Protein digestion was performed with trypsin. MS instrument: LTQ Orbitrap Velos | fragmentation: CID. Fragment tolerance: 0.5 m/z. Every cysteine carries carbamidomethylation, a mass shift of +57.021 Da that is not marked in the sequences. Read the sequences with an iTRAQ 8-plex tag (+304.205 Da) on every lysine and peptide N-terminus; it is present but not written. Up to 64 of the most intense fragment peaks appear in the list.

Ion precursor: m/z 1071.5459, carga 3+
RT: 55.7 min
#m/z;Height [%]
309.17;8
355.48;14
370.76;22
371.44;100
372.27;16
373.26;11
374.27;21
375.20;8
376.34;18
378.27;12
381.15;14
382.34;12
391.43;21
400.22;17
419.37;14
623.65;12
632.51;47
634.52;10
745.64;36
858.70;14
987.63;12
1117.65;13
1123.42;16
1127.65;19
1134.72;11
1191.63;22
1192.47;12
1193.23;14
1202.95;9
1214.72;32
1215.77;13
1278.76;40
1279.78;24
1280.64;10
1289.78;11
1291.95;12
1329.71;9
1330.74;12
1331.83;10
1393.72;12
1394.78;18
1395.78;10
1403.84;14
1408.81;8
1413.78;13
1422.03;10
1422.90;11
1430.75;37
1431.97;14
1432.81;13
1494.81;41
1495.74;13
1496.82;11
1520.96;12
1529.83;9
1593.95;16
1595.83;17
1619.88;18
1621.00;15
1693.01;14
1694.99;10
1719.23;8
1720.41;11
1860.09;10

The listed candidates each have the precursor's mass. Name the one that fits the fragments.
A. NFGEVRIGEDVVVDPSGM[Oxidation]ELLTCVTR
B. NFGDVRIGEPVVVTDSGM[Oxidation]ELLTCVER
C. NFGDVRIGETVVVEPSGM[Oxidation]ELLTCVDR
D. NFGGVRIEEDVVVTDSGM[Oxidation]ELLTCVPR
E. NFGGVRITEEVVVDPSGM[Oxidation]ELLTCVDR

NFGGVRIEEDVVVTDSGM[Oxidation]ELLTCVPR, listed as D.

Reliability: very strong
Fragment ions:
mz,ion
371.44,y3
632.51,y5
1494.81,y13
1278.76,y11
745.64,y6
1279.78,y11 iso1
1191.63,y10
391.43,a1
1619.88,b12
372.27,y3 iso1
1593.95,y14
1621.00,b12 iso1
1693.01,y15
419.37,b1
1403.84,b10-H2O
858.70,y7
1117.65,y9-NH3
1495.74,y13 iso1
1520.96,b11
987.63,y8
1393.72,y12
1192.47,y10 iso1
1134.72,y9
1289.78,b9-NH3
1422.03,b23 2+ or b10
1719.23,b13